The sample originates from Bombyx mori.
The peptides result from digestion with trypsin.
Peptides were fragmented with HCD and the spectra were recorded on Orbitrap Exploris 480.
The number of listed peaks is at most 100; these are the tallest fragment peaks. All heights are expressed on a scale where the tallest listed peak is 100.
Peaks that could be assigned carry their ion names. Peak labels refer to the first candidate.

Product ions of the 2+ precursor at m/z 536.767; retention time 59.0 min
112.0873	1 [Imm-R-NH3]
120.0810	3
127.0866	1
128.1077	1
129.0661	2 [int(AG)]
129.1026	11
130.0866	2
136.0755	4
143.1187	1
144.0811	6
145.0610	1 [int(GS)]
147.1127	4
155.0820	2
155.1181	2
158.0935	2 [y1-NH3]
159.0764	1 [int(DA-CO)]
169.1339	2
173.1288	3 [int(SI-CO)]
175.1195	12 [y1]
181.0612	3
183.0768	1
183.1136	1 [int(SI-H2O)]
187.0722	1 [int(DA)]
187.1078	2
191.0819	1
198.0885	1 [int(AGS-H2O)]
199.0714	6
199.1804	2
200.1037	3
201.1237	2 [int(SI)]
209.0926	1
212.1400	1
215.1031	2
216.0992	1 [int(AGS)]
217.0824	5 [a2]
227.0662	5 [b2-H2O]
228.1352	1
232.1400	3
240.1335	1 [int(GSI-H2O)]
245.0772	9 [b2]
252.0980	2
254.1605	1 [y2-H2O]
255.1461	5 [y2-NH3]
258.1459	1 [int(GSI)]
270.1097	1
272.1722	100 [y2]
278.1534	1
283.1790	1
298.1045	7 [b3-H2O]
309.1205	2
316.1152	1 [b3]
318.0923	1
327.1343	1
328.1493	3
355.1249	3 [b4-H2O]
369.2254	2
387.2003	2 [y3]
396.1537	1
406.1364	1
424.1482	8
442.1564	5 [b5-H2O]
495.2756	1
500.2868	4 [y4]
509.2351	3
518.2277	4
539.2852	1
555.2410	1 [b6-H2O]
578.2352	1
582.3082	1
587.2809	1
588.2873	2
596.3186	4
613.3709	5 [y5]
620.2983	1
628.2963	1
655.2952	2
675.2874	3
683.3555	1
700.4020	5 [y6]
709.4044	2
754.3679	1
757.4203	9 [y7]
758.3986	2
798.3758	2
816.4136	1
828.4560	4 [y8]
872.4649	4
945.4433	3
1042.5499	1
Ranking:
1. EDAGSILDPR (confidence 0.99)
Modifications: none | Elemental formula: C44H73N13O18 | Calculated mass: 1071.5197 Da | Matched intensity: 60% | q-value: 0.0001 | Order taken from the database: E1-D2